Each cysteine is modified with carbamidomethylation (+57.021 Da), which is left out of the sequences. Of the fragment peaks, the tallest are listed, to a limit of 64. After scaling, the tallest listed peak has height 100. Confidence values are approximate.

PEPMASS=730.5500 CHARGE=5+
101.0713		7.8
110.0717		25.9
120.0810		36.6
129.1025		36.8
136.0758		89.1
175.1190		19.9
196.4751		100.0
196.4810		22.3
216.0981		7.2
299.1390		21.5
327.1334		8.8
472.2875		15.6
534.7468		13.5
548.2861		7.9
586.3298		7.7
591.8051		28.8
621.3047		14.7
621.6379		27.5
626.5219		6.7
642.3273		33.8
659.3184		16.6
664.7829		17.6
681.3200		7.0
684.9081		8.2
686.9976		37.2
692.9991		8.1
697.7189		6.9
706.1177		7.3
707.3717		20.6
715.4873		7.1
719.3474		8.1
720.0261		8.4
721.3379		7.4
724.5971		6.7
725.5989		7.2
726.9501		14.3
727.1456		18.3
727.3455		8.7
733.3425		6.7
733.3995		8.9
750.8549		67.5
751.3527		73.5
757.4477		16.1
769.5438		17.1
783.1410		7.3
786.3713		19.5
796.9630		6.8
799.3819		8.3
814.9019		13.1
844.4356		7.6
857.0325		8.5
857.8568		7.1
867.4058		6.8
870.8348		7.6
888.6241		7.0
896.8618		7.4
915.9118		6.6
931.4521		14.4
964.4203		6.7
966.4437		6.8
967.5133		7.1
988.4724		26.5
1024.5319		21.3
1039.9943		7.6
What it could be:
1. KGLTEGLHGFHVHEFGDNTAGCTSAGPHFNPLSR selected as M+1 70%
2. KGLTEGLHGFHVHEFGDN(+0.98)TAGCTSAGPHFNPLSR 20%
A deamidated peptide is hard to tell from a heavier isotope of the unmodified one.
Source protein: Superoxide dismutase [Cu-Zn] (SOD1, P00441)
Taxon: Homo sapiens
Neutral mass: 3647.714 Da (M+1 peak)
Assigned peaks, taking the likeliest candidate:
- 175.1190: y1
- 472.2875: y4
- 733.3995: y6
- 967.5133: y8
- 1024.5319: y9
- 548.2861: y10^2
- 591.8051: y11^2
- 642.3273: y12^2
- 750.8549: y14^2
- 786.3713: y15^2
- 707.3717: b13^2
- 931.4521: b17^2
- 621.3047: b17^3
- 988.4724: b18^2
- 659.3184: b18^3
- 692.9991: b19^3
- 726.9501: precursor-17^5
- 216.0981: internal SAG
- 110.0717: imm H
- 120.0810: imm F
- 621.6379: b17^3 isotope
- 727.1456: precursor-17^5 isotope
- 727.3455: precursor-17^5 2nd isotope
- 751.3527: y14^2 isotope

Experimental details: The sample was taken from Homo sapiens. Sample conditions: strain: HEK293; material: cells; fraction: 05. The fragments were produced by HCD.